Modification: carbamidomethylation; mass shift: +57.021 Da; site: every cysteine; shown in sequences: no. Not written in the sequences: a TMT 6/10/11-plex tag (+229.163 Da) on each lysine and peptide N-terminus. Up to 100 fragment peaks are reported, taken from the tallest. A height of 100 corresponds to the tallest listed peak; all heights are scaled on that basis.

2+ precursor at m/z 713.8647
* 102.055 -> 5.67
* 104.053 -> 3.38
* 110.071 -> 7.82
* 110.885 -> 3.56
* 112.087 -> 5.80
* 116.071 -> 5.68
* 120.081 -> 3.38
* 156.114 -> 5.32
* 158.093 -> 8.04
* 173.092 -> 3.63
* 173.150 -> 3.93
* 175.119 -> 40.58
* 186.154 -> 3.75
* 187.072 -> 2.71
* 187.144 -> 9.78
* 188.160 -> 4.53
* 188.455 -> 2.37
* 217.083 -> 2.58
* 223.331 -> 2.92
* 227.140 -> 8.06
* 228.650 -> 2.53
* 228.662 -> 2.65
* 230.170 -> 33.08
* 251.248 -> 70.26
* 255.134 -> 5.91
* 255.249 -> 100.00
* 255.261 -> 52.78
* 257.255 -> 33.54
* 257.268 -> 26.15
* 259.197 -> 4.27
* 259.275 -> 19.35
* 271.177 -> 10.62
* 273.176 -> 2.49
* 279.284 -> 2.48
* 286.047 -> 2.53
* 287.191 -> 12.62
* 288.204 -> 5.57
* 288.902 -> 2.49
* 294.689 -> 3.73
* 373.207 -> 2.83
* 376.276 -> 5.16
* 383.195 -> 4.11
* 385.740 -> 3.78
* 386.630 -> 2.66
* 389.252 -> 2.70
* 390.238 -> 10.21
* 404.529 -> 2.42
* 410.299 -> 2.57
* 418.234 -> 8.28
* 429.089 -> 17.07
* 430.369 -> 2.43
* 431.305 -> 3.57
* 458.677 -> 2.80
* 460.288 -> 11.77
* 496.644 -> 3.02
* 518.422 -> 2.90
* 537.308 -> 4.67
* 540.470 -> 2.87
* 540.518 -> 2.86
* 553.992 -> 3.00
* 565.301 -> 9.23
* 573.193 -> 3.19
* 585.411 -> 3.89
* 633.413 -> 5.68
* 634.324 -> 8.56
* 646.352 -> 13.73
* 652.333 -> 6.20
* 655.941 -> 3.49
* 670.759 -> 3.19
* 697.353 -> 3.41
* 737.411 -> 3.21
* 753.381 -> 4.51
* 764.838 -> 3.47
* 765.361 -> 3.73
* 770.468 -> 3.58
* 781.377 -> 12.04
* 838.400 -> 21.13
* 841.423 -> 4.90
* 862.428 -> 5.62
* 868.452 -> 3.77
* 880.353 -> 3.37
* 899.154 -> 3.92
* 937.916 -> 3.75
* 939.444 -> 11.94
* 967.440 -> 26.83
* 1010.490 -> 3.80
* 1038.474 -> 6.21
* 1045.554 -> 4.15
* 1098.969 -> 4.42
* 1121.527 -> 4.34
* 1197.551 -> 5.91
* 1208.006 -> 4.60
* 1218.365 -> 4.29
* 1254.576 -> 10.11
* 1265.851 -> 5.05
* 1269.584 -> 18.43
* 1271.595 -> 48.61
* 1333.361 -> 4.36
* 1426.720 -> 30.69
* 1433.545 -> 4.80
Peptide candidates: {"GMFSEGEATLR": "99%"}
Mods: only the fixed ones
Formula: C58[13C]4H100N15[15N]O20S
Theoretical neutral mass: 1425.7125 Da
Error: +1.6 ppm
Matched intensity: 34%
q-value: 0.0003
Neutral mass: 1425.715 Da
Residues whose order the peaks leave open: none
Labelled peaks: 175.119 -> y1+; 288.204 -> y2+; 389.252 -> y3+; 460.288 -> y4+; 646.352 -> y6+; 862.428 -> y8+; 287.191 -> b1+; 418.234 -> b2+; 565.301 -> b3+; 652.333 -> b4+; 781.377 -> b5+; 838.400 -> b6+; 967.440 -> b7+; 1038.474 -> b8+; 158.093 -> y1-NH3+; 271.177 -> y2-NH3+; 634.324 -> b4-H2O+; 259.197 -> a1+; 390.238 -> a2+; 537.308 -> a3+; 753.381 -> a5+; 939.444 -> a7+; 1426.720 -> parent+; 102.055 -> imm E; 104.053 -> imm M; 112.087 -> imm R-NH3; 120.081 -> imm F; 230.170 -> whole tag

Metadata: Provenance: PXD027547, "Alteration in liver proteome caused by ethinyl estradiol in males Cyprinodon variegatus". Species sampled: Cyprinodon variegatus. Sample details: run type: fraction series; material: liver; sex: male; TMT mix: 5 ethinyl estradiol 100 ng/L pools and 5 solvent control (DMSO) pools; time: 7 days exposure. Protease for the digest: trypsin. Acquisition instrument: LTQ Orbitrap Elite.